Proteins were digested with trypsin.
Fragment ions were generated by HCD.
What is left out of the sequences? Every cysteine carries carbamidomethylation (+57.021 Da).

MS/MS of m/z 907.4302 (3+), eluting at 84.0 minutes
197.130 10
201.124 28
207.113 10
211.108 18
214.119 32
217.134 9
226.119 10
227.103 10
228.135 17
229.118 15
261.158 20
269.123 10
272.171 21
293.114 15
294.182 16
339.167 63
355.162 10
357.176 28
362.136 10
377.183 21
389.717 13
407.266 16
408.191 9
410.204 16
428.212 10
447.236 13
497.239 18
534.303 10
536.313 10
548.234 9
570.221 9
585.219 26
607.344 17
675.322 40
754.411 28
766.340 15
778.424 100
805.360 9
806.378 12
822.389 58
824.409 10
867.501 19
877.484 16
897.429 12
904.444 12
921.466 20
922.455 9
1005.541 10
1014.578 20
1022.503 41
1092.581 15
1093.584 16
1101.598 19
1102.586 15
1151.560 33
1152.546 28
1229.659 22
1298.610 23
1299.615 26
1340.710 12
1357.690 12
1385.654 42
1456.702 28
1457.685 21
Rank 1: NVYESSPEQDDVQQSFLFAELFK
Confidence: 99%
Error: +1.3 ppm
Matched intensity: 18%
Backbone bonds with an ion: 11 of 22
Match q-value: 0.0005
Precursor neutral mass: 2719.269 Da
Identified fragments:
* 214.119 = b_2+
* 294.182 = y_2+
* 377.183 = b_3+
* 407.266 = y_3+
* 536.313 = y_4+
* 607.344 = y_5+
* 754.411 = y_6+
* 867.501 = y_7+
* 1014.578 = y_8+
* 1101.598 = y_9+
* 1229.659 = y_10+
* 1340.710 = y_11-NH3+
Probably mixed in: EVQASFETVFGGNWNK (2+, m/z 906.93): b_2+ 229.118, y_2+ 261.158, b_3+ 357.176, b_4+ 428.212, y_3+ 447.236, y_6+ 675.322, y_7+ 822.389, y_8+ 921.466, y_9+ 1022.503, y_12+ 1385.654